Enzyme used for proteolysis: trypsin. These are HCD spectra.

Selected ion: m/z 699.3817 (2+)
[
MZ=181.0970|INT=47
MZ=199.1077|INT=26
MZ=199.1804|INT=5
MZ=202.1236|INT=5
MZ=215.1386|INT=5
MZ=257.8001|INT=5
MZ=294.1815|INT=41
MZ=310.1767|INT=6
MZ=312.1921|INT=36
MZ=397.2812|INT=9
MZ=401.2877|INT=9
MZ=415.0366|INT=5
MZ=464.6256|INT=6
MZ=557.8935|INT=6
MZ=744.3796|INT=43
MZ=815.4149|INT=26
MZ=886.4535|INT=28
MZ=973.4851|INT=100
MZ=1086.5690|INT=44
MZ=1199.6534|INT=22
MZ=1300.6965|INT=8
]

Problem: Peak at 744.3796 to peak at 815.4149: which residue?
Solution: Observed 71.0353, residue mass 71.0371, matched to alanine (A).

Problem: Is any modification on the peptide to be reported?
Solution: The answer is no.

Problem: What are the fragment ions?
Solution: 744.3796 = y6; 815.4149 = y7 +A; 886.4535 = y8 +A; 973.4851 = y9 +S; 1086.5690 = y10 +I; 1199.6534 = y11 +L; 1300.6965 = y12 +T; 199.1077 = b2 +PT; 312.1921 = b3 +L; 181.0970 = b2-H2O; 294.1815 = b3-H2O; 215.1386 = int. TL

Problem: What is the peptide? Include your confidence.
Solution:
1) PTLISAAPWQASR - 99%